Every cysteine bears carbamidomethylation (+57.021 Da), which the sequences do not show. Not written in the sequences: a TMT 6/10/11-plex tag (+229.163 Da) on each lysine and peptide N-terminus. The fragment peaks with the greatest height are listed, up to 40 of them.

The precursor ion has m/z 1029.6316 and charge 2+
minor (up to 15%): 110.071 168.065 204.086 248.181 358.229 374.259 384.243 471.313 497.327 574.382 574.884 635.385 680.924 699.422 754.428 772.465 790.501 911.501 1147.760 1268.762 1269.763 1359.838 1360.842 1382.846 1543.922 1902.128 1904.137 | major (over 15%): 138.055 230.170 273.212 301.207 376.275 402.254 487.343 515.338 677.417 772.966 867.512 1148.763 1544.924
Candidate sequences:
1. ATLPSPDKLPGFK: 99%
Mods: only the fixed ones
Molecular formula: C88[13C]12H163N18[15N]3O24
Theoretical neutral mass: 2057.2493 Da
Error: -0.3 ppm
Intensity explained: 74%
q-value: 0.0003
From protein: Ubiquitin-like modifier-activating enzyme 1 (Uba1, Q02053)
Residues: 831-843
Protein's organism: Mus musculus
Labelled peaks:
intact tag	230.170
a1	273.212
b1	301.207
a2	374.259
y1	376.275
b2-H2O	384.243
b2	402.254
a3	487.343
b3-H2O	497.327
b3	515.338
y6++	574.382
y6++ 13C	574.884
y4	677.417
b5	699.422
PSPDK internal	754.428
y10++	772.465
y5	790.501
PSPDKL internal	867.512
b7	911.501
y6	1147.760
y6 13C	1148.763
b8	1268.762
b8 13C	1269.763
y8	1359.838
y10	1543.922

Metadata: Sample origin: Mus musculus. Lysis in urea, Lys-C/trypsin digestion, TMT10plex labelling, pooled, basic pH reverse-phase fractionation into 18 fractions, nanoLC-MS/MS on Q Exactive Plus, data-dependent acquisition. Recorded for this sample: material: primary lung fibroblasts; tmt channels: control, hypoosmotic, hyperosmotic, low temperature, high temperature (duplicates) mixed in one run. Digestion protease: trypsin. Fragmentation method: HCD.